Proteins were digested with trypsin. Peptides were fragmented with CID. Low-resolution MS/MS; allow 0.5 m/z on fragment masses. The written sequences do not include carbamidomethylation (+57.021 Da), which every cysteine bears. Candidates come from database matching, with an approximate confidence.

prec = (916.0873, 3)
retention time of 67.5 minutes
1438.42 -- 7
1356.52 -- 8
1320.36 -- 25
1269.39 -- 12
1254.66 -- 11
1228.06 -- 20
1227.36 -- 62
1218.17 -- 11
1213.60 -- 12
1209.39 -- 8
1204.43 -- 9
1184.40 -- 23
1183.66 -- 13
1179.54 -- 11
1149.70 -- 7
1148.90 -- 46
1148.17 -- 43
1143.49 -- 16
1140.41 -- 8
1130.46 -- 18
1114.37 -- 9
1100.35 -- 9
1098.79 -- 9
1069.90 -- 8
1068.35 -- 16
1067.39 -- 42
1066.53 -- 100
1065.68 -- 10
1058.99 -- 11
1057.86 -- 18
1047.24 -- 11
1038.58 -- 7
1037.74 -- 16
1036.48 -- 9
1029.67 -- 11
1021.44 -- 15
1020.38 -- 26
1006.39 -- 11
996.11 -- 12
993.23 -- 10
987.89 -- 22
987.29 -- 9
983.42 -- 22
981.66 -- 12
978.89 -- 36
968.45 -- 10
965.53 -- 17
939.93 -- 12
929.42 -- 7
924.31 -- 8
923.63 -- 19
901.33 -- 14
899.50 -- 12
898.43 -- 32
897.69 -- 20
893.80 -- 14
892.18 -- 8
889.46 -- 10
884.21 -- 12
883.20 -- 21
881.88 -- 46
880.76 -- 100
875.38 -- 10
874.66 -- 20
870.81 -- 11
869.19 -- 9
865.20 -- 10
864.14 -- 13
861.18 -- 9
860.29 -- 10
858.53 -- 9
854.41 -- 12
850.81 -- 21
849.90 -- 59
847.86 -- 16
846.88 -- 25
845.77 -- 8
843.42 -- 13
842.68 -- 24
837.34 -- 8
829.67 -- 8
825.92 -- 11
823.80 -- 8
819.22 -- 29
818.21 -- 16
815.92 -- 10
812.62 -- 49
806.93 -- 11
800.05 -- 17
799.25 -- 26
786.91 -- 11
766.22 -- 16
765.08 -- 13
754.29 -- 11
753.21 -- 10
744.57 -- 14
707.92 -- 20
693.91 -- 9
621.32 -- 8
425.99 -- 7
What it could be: {"YESAYGTQFTPCQLLLDHANN[+0.9840]SSK selected as M+1": "45%", "YESAYGTQFTPCQLLLDHAN[+0.9840]NSSK selected as M+1": "40%"}
Peak annotations (first sequence):
621.32  y6
849.90  y15²⁺
923.63  y16²⁺
1066.53  y19²⁺
1148.17  y20²⁺
1183.66  y21²⁺
1227.36  y22²⁺
823.80  b14²⁺
880.76  b15²⁺
1098.79  b19²⁺
968.45  y9-H2O
754.29  b7-H2O
1130.46  b10-H2O